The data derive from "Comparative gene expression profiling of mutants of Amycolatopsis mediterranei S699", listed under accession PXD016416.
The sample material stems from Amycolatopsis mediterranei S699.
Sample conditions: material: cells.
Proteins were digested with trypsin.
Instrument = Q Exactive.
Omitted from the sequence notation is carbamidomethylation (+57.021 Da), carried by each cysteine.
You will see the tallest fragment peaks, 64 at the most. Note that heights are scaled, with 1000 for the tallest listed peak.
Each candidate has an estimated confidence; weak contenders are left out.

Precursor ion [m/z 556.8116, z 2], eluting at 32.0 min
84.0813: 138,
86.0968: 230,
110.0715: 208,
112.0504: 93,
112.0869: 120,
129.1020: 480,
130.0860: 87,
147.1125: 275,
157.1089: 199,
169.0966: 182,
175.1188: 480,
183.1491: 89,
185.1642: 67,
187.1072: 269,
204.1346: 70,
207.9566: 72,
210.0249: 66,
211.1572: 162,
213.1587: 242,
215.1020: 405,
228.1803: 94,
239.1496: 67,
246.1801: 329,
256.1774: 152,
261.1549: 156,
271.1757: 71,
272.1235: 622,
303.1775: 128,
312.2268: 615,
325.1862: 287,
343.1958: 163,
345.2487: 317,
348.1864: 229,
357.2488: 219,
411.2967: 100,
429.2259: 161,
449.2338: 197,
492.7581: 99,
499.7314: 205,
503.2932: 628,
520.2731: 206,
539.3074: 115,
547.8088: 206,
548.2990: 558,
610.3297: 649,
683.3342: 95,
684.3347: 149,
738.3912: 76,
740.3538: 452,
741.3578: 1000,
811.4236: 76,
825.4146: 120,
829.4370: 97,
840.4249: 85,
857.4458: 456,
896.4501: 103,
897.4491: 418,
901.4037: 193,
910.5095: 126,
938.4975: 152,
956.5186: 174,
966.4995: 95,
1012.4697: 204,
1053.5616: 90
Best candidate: RVPAADQSLR
Probability correct: 99%
Not ruled out: none found
Precursor mass error: -1.0 ppm
Intensity explained: 33%
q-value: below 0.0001
Protein: D-3-phosphoglycerate dehydrogenase (RAM_08605, A0A9R0U723)
Location: 119-128
Organism: Amycolatopsis mediterranei
Precursor neutral mass: 1111.609 Da
Order not shown by the fragments: P3-D6
Interpreted peaks: {"immonium L/I": 86.0968, "immonium R-NH3": 112.0869, "y1-H2O": 157.1089, "y1": 175.1188, "a2": 228.1803, "b2-NH3": 239.1496, "b2": 256.1774, "y2-NH3": 271.1757, "y8²⁺": 429.2259, "y4": 503.2932, "prec-H2O²⁺": 547.8088, "prec-NH3²⁺": 548.2990, "b6": 610.3297, "b7": 738.3912, "b8": 825.4146, "y8-NH3": 840.4249, "y8": 857.4458, "a9": 910.5095, "b9": 938.4975, "y9": 956.5186}
Likely also present: VDGVGYATSGGK, charge 2, m/z 555.78; its peaks: y1 147.1125, y2 204.1346, b2 215.1020, y3 261.1549, b3 272.1235, y4 348.1864, y5 449.2338, y6 520.2731, y7 683.3342, y8 740.3538, y10 896.4501